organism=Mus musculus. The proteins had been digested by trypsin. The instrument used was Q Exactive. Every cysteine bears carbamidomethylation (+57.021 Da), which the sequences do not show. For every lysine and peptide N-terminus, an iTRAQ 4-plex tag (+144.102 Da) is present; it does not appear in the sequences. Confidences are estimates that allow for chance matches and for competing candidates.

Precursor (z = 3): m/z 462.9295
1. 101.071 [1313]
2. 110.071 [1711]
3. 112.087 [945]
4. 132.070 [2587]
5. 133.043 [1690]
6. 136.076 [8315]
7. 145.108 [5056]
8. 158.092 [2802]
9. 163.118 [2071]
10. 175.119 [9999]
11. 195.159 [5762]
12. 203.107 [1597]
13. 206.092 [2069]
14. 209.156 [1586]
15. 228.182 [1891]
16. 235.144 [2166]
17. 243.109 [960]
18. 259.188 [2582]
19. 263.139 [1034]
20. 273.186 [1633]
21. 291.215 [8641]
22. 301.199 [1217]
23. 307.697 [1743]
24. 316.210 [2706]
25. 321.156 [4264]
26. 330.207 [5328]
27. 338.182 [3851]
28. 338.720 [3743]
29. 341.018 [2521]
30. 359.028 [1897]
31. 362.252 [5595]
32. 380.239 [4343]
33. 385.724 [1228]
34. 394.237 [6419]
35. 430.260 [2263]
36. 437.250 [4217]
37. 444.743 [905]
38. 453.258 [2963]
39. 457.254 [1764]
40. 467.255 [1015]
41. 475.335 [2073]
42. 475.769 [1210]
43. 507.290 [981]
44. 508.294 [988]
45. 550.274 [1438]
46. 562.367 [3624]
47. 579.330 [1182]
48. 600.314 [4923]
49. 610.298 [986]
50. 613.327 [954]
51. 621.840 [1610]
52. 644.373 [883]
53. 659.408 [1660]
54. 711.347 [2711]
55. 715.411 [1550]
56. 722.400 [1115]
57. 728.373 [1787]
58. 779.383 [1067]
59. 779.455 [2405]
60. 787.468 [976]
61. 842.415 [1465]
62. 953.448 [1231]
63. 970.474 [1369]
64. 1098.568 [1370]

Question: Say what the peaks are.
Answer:
m/z 101.071: immonium Q
m/z 112.087: immonium R-NH3
m/z 136.076: immonium Y
m/z 145.108: cleaved tag
m/z 158.092: y1-NH3
m/z 175.119: y1
m/z 209.156: b1++
m/z 235.144: YV-CO internal
m/z 243.109: QN internal
m/z 263.139: YV internal
m/z 273.186: b2++
m/z 321.156: y2-NH3
m/z 330.207: b3++
m/z 338.182: y2
m/z 385.724: b4-NH3++
m/z 394.237: b4++
m/z 437.250: y3
m/z 457.254: parent-NH3+++
m/z 467.255: b5-NH3++
m/z 475.769: b5++
m/z 600.314: y4
m/z 659.408: b3
m/z 711.347: y5-NH3
m/z 728.373: y5
m/z 787.468: b4
m/z 842.415: y6
m/z 953.448: y7-NH3
m/z 970.474: y7

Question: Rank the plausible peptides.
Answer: KQNQYVYR [firm]

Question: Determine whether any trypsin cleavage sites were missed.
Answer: Yes: after K1 (1 in all).

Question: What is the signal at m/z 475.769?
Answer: The peak at m/z 475.769 is the ion b5++, which here means the first 5 residues (KQNQY), charge 2+.

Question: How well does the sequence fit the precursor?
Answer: The error is +0.5 ppm, given a calculated m/z of 462.9292.

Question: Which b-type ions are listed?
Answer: b1, b2, b3, b4 and b5.